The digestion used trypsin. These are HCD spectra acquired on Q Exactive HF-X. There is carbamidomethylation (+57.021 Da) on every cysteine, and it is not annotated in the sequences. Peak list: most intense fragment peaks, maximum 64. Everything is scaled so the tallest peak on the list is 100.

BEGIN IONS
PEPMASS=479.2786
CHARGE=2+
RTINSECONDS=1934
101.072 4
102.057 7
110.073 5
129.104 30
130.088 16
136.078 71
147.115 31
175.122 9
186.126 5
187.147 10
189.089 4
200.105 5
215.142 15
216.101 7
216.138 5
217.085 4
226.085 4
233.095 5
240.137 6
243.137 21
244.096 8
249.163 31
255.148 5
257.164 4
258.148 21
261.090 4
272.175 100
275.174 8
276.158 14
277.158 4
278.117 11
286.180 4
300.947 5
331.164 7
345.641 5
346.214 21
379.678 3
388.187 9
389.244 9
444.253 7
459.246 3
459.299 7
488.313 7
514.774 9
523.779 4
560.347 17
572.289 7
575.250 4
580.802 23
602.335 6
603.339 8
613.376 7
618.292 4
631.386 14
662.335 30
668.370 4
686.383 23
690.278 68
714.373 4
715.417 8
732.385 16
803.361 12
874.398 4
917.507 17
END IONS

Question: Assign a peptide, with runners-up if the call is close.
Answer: IEISKDPR 0.98

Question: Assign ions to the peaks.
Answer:
102.057	imm E
175.122	y1
215.142	a2
243.137	b2
255.148	y2-NH3
272.175	y2
286.180	b5(2+)
331.164	internal SKD
444.253	internal ISKD
602.335	y5
668.370	b6-H2O
686.383	b6
715.417	y6

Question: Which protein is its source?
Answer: PTS system mannose-specific EIIAB component (CKN69_02930, A0A2R8A4Z0, Carnobacterium divergens), residues 229 to 236; number of other genes with the same peptide: 1.

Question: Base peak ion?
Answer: That's y2 at m/z 272.175, in other words the last 2 residues (PR), charge 1+.